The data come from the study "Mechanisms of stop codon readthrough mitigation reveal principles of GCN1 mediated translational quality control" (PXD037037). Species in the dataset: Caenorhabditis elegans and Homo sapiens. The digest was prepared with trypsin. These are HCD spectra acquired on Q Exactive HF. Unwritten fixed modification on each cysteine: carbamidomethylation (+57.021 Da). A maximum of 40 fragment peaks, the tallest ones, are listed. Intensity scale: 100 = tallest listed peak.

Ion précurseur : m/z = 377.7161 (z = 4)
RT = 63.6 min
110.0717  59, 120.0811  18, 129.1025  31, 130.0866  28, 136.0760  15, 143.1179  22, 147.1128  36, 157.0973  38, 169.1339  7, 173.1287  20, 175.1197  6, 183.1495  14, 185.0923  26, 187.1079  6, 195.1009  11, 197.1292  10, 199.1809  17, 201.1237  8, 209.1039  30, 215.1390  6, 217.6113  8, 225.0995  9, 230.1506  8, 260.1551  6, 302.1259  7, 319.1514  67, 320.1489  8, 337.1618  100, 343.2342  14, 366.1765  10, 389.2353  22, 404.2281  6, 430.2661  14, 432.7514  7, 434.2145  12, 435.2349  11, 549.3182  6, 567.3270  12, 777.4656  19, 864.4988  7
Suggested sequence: HAQPLPSPLHSPVK (99%)
Formula: C69H110N20O18; Theoretical neutral mass: 1506.8307 Da; Bonds covered: 9 of 13; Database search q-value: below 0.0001; Source protein: Ras-associating domain-containing protein (lin-33, Q9TYQ5); Protein positions: 52-65; Neutral mass: 1506.835 Da
Identified fragments:
H immonium 110.0717
y1-H2O 129.1025
y1-NH3 130.0866
y1 147.1128
internal PS-CO 157.0973
internal PV-CO 169.1339
internal PS 185.0923
internal PV 197.1292
b2 209.1039
b4 2+ 217.6113
internal HS 225.0995
b3-H2O 319.1514
b3 337.1618
y3 343.2342
y7 2+ 389.2353
y4 430.2661
y8 2+ 432.7514
b4 434.2145
internal SPLH 435.2349
y5-H2O 549.3182
y5 567.3270
y7 777.4656
y8 864.4988